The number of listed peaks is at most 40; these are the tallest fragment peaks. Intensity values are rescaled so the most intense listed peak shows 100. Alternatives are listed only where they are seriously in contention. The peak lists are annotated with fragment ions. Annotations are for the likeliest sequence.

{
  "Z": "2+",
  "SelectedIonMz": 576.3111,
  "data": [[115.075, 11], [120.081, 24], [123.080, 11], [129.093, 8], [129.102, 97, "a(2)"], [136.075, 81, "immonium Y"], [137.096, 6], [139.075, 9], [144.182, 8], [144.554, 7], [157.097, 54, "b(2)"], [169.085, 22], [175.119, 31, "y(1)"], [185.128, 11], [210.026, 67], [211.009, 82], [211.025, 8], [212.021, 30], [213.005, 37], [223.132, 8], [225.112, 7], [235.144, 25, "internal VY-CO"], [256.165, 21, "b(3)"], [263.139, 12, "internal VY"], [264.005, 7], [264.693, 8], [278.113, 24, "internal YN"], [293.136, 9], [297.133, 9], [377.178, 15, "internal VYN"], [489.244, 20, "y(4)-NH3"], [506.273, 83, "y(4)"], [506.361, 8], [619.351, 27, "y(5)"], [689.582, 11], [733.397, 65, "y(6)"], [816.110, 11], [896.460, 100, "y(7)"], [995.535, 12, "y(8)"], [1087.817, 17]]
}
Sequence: GVVYNLPAYR [strong, 90%]
Matched intensity: 60%
Bond coverage: 6 of 9
Taxon: Synechococcus elongatus
Observed mass: 1150.608 Da
Stretches of unproven order: G1-V2, P7-Y9

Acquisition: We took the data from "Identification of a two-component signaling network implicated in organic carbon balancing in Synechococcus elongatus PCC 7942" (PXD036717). The sample was obtained from Synechococcus elongatus PCC 7942 = FACHB-805. Conditions of this sample: strain: PCC 7942; material: cells; genotype: sucrose export strain (CscB-SPS); extract: streptavidin-enriched biotinylated proteins; comparison: ManS-APEX2 bait versus parent strain without fusion. Digestion enzyme: trypsin. Instrument used: Q Exactive. These are deconvoluted peaks, so an ion of higher charge, the precursor included, can appear at its 1+ m/z.